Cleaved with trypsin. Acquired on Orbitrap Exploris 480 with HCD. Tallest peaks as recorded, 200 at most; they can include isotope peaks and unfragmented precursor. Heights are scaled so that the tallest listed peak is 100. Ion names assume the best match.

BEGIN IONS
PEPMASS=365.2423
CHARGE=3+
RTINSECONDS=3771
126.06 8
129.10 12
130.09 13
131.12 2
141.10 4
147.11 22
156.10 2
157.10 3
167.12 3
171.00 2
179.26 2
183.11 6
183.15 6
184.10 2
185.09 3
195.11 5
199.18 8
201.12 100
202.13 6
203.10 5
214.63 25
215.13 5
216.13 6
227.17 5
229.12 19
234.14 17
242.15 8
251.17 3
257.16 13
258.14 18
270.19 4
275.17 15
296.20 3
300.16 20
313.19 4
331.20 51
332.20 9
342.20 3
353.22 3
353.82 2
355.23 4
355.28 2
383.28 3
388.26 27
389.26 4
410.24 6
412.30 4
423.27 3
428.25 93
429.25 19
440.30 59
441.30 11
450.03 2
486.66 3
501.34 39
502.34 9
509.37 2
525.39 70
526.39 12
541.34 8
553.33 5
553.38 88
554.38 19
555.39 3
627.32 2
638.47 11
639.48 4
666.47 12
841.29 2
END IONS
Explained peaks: y1+ +K 147.11, y2+ +S 234.14, y3+ +P 331.20, y4+ +P 428.25, y4++ 214.63, y5+ +L 541.34, b2+ +RI 270.19, b3+ +L 383.28, b4+ +G 440.30, b5+ +I 553.38, b6+ +L 666.47, y1-H2O+ 129.10, y1-NH3+ 130.09, y2-H2O+ 216.13, y3-H2O+ 313.19, y3-H2O++ 157.10, y4-H2O+ 410.24, b4-NH3+ 423.27, a3+ 355.28, a4+ 412.30, a5+ 525.39, a6+ 638.47, PP-CO internal 167.12, PS internal 185.09, PP internal 195.11, IL-CO internal 199.18, IL internal 227.17, y4++ M+1 215.13, y3+ M+1 332.20, y4+ M+1 429.25, b4+ M+1 441.30, a5+ M+1 526.39, b5+ M+1 554.38, b5+ M+2 555.39, a6+ M+1 639.48
Proposed peptide: RILGILPPSK - confident, 99%
Elemental formula: C51H92N14O12
Calculated monoisotopic mass: 1092.7019 Da
Explained intensity: 64%
Bond coverage: 8 of 9
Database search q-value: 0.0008
Peptide ends: one end was not made by the enzyme